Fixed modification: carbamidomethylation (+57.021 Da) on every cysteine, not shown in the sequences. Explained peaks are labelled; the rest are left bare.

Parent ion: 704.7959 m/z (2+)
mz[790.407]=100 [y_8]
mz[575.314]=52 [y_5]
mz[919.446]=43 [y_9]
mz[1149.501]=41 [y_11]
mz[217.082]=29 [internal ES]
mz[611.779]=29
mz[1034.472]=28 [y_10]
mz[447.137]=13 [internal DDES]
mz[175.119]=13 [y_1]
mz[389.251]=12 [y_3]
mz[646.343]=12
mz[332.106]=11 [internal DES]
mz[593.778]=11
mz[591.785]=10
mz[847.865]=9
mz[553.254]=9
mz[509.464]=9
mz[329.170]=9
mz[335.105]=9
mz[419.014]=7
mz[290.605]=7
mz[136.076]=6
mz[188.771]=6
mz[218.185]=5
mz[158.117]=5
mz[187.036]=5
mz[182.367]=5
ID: (carb)-SEDDESGAGELTR, probability 99%
Elemental formula: C53H85N17O28
Precursor mass error: +1.6 ppm
Intensity explained: 69%
Bonds covered: 7 of 12
Protein: DNA replication licensing factor MCM7 (MCM7, P33993)
Position in protein: 309-321
Order not fixed by the main ion series: S1-E2, S6-A8, G9-E10, L11-T12

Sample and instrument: Derived from Homo sapiens. Conditions of this sample: run type: fraction series; strain: HEK293; material: cells; fraction: 02. Digestion of the proteins employed trypsin. Fragmentation by HCD.